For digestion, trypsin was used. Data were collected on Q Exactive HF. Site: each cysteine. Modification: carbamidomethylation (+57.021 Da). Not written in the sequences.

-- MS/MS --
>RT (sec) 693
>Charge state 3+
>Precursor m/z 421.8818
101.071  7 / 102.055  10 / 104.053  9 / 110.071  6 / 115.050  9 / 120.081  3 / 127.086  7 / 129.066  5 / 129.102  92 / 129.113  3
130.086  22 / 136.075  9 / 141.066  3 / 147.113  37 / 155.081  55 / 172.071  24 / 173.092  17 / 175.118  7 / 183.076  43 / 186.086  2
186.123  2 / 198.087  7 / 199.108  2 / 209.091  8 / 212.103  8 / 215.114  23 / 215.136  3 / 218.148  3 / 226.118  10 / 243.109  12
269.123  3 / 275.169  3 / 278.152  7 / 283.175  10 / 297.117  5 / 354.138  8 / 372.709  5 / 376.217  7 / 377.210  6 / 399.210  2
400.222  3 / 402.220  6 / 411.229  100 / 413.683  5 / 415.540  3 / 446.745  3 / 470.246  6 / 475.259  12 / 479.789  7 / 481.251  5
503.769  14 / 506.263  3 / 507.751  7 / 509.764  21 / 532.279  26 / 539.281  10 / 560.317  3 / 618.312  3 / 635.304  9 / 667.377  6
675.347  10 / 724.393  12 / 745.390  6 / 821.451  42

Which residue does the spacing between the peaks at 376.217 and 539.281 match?
Delta = 163.064; match: tyrosine (Y) (residue mass 163.063).

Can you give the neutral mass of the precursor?
1262.624 Da, calculated as (m/z − 1.00728) × 3.

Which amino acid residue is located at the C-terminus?
It is lysine (K).

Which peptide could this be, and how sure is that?
EAGGGAPGKYTGAK - 99%

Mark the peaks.
101.071 is internal AG-CO; 102.055 is a1+; 115.050 is internal GG; 127.086 is internal PG-CO; 129.066 is internal AG; 129.102 is y1-H2O+; 130.086 is y1-NH3+; 136.075 is immonium Y; 147.113 is y1+; 155.081 is internal PG; 172.071 is internal GGG; 173.092 is a2+; 183.076 is b2-H2O+; 186.086 is internal AGG; 186.123 is internal GK; 218.148 is y2+; 226.118 is internal GAP; 243.109 is internal AGGG; 275.169 is y3+; 283.175 is internal PGK; 297.117 is b4-H2O+; 354.138 is b5-H2O+; 376.217 is y4+; 402.220 is y8-H2O++; 411.229 is y8++; 446.745 is y9++; 475.259 is y10++; 503.769 is y11++; 532.279 is y12++; 539.281 is y5+; 667.377 is y6+; 724.393 is y7+; 821.451 is y8+

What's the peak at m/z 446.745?
m/z 446.745 = y9++; the last 9 residues (APGKYTGAK), charge 2+.